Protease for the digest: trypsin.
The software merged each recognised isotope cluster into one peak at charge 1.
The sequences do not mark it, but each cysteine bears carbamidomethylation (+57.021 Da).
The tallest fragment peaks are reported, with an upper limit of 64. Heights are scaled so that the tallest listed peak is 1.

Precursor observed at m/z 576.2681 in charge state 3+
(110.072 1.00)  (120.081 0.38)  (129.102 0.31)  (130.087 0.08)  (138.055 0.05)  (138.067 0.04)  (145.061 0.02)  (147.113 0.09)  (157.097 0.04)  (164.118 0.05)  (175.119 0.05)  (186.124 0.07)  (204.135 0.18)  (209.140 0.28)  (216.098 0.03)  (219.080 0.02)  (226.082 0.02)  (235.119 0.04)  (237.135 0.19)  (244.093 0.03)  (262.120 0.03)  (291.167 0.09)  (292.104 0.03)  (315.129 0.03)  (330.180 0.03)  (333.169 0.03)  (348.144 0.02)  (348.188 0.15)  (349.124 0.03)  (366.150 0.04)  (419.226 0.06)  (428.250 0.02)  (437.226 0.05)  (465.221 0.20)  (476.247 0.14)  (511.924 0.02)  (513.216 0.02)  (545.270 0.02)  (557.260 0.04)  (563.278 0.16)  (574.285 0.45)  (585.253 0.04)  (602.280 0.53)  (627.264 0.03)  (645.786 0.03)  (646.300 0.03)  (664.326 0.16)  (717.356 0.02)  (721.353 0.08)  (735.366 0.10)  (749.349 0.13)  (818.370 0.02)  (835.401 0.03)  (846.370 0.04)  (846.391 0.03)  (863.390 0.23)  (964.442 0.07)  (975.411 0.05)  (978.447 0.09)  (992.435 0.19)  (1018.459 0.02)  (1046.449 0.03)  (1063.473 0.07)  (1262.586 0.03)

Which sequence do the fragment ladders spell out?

The 3+ precursor at m/z 576.2681 corresponds to a neutral mass of 1725.782 Da.

y series from the C-terminal end, starting value H2O + H+ (19.018):
y1 147.113: +128.095 = K
y2 204.135: +57.022 = G
y3 291.167: +87.032 = S
y4 348.188: +57.021 = G
y5 419.226: +71.038 = A
y6 476.247: +57.021 = G
y7 563.278: +87.031 = S
y8 664.326: +101.048 = T
y9 735.366: +71.040 = A
y11 978.447: +243.081 = tentatively D + Q, or E + N, or G + W, order unknown
y13 1262.586: +284.139 = tentatively F + H, order unknown
Step from the last y ion to MH+: 464.20 = a gap (residues unknown)

Beginning at a proton (1.007), read the b ions from the N-terminus:
b2 237.135: +236.128 = tentatively H + V, order unknown
b4 465.221: +228.086 = tentatively M + P, or N + N, order unknown
b5 602.280: +137.059 = H
b6 749.349: +147.069 = F
b7 863.390: +114.041 = N
b8 992.435: +129.045 = E
b9 1063.473: +71.038 = A

So far the sequence reads [236.128 Da][228.086 Da]HFNEATSGAGSGK, with masses in place of the unread parts.

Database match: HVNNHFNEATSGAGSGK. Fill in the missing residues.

HV accounts for the 236.128 gap (calc. 236.127).
NN accounts for the 228.086 gap (calc. 228.086).
Its calculated mass is 1725.782 Da, and the precursor gives 1725.782.

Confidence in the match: almost certain, 99%
Labelled peaks: imm. H = 110.072; b5+ = 602.280; a5+ = 574.285; imm. F = 120.081; y1-H2O+ = 129.102; a2+ = 209.140; b7+ = 863.390; b4+ = 465.221; b2+ = 237.135; b8+ = 992.435; y2+ = 204.135; y7+ = 563.278; y8+ = 664.326; y4+ = 348.188; y6+ = 476.247; b6+ = 749.349; y9+ = 735.366; y1+ = 147.113; y3+ = 291.167; y11+ = 978.447; y1-NH3+ = 130.087; a6+ = 721.353; b9+ = 1063.473; y2-H2O+ = 186.124; a8+ = 964.442; y5+ = 419.226; a4+ = 437.226; b8-NH3+ = 975.411; b5-NH3+ = 585.253; b7-NH3+ = 846.370; NNH internal = 366.150; y10-H2O+ = 846.391; NE internal = 244.093; b12-H2O++ = 645.786; b9-NH3+ = 1046.449; y4-H2O+ = 330.180; FN internal = 262.120; y13+ = 1262.586; b3-H2O+ = 333.169; NEA internal = 315.129; SGA internal = 216.098; a7+ = 835.401; y9-H2O+ = 717.356; y7-H2O+ = 545.270; SG internal = 145.061; NE-H2O internal = 226.082